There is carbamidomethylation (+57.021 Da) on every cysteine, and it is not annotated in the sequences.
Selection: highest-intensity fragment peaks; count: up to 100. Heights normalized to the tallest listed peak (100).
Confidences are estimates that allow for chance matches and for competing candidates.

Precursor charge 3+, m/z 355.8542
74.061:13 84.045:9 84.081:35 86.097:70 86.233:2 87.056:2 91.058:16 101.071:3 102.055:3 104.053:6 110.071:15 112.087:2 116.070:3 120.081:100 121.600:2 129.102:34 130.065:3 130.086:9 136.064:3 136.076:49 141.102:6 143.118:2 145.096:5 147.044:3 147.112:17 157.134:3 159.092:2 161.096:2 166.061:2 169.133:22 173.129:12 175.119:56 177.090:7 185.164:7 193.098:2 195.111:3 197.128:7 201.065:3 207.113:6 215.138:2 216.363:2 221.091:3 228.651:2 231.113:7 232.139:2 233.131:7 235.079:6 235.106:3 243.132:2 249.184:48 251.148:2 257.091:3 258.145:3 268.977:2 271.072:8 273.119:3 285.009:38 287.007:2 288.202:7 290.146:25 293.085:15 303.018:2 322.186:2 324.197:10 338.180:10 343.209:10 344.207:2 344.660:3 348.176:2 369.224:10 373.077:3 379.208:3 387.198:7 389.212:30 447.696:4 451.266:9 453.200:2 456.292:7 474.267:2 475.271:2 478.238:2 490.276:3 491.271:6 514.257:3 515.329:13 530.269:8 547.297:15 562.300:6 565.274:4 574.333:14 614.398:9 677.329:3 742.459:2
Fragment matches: 175.119 y1 +R | 290.146 y2 +D | 389.212 y3 +V | 195.111 y3^2 | 530.269 b5 | 677.329 b6 +F | 273.119 y2-NH3 | 74.061 Imm-T | 84.081 Imm-K-NH3 | 112.087 Imm-R-NH3 | 120.081 Imm-F | 159.092 Imm-W
Shortlist:
#1 KWTGGFVDR (confidence 95%)
PTMs: none
Formula: C49H72N14O13
Monoisotopic mass: 1064.5403 Da
Backbone bonds with an ion: 4 of 8
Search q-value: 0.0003
Taxon: Nasonia vitripennis
Precursor neutral mass: 1064.541 Da
Stretches of unproven order: K1-G5

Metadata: Organism of origin: Nasonia vitripennis. Proteins were digested with trypsin. The instrument used was Q Exactive HF.